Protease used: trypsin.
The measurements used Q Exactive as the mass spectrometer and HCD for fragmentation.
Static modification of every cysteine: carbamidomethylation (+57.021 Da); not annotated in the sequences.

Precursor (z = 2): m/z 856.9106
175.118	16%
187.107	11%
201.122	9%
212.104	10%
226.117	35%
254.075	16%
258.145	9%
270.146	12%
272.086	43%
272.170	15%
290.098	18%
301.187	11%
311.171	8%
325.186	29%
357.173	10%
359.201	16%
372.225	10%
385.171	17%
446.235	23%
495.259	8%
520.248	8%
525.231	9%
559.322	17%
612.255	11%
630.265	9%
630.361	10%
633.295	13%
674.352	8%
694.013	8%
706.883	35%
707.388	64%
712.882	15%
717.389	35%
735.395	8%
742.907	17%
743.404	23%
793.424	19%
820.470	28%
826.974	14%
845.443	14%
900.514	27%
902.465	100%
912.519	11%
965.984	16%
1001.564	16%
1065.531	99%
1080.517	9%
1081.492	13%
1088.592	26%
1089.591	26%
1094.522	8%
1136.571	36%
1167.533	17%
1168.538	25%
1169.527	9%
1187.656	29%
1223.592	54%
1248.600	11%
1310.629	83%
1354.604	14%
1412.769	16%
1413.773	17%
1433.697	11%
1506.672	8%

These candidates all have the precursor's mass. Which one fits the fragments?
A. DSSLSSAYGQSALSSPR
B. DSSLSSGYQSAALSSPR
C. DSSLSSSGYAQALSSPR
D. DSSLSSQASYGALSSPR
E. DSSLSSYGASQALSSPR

A (DSSLSSAYGQSALSSPR). b and y ions with a match: 15 for A, 11 for B, 11 for C, 11 for D and 12 for E.

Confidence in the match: 99%
Assigned peaks: 902.465: y9, 1065.531: y10, 1310.629: y13, 1223.592: y12, 272.086: b3-H2O, 1136.571: y11, 717.389: y7, 446.235: y4, 290.098: b3, 385.171: b4-H2O, 559.322: y5, 175.118: y1, 359.201: y3, 272.170: y2, 845.443: y8, 1354.604: b14, 630.361: y6, 630.265: b7-H2O, 201.122: internal SL